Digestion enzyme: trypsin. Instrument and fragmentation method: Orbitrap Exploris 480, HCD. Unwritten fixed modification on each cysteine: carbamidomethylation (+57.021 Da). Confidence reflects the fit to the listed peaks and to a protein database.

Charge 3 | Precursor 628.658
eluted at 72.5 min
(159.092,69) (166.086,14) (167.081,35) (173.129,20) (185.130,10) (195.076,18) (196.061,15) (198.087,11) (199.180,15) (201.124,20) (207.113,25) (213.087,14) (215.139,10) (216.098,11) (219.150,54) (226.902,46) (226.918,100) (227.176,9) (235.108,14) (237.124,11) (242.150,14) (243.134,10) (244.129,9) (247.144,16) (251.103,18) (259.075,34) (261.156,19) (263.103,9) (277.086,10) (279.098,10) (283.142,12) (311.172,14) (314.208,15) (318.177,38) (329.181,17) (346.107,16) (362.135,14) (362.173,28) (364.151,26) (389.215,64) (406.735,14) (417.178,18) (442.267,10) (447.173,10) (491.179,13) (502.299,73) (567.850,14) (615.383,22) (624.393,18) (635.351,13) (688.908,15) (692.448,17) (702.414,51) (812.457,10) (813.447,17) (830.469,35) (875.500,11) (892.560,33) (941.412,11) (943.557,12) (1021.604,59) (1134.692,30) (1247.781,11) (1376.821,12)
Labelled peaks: 261.16 [y2], 318.18 [y3], 389.22 [y4], 502.30 [y5], 615.38 [y6], 702.41 [y7], 830.47 [y8], 943.56 [y9], 247.14 [b2], 362.17 [b3], 941.41 [b7], 244.13 [y2-NH3], 812.46 [y8-H2O], 813.45 [y8-NH3], 406.74 [y8-H2O²⁺], 219.15 [a2], 242.15 [IAG internal], 311.17 [IQS-H2O internal], 314.21 [SII internal], 329.18 [IQS internal], 417.18 [TEW internal], 442.27 [IQSI internal], 159.09 [immonium W]
ID: VFDYTEWIQSIIAGNK (firm, 99%)
Formula: C88H130N20O26
Matched intensity: 44%
Bonds covered: 10 of 15
Observed mass: 1882.952 Da